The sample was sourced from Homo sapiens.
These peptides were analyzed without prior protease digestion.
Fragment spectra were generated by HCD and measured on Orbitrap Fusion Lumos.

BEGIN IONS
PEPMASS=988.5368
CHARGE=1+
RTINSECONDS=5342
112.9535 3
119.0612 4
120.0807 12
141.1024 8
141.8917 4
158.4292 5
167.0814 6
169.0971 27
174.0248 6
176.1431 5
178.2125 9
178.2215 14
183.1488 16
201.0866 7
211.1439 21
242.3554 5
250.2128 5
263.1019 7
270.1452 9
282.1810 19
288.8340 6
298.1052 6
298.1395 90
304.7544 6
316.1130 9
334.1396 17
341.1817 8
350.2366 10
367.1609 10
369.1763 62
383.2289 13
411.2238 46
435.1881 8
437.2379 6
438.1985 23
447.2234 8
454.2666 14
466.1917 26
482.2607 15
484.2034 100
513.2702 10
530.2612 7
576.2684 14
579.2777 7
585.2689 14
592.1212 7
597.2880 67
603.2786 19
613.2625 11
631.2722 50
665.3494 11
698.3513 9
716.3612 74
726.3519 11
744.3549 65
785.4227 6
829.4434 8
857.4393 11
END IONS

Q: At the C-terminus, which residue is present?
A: L/I, that is, leucine or isoleucine.

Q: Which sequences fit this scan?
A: IPAEADFLL (0.99)

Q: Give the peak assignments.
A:
- 120.08: Imm-F
- 183.15: a2
- 211.14: b2
- 282.18: b3
- 298.11: internal-EAD-H2O
- 298.14: internal-PAE
- 316.11: internal-EAD
- 334.14: internal-ADF
- 369.18: internal-PAEA
- 383.23: a4
- 411.22: b4
- 447.22: internal-ADFL
- 454.27: a5
- 482.26: b5
- 484.20: internal-PAEAD
- 579.28: b6-H2O
- 597.29: b6
- 631.27: internal-PAEADF
- 716.36: a7
- 726.35: b7-H2O
- 744.35: b7
- 829.44: a8
- 857.44: b8

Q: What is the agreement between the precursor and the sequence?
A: The theoretical value, m/z 988.5350, yields a relative error of +1.8 ppm.

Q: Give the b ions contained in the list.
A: b2, b3, b4, b5, b6, b7 and b8.

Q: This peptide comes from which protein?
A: Caspase-10 (CASP10, Q92851), residues 430 to 438.

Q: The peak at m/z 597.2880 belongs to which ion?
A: The peak at m/z 597.2880 is the ion b6, which here means the first 6 residues (IPAEAD), charge 1+.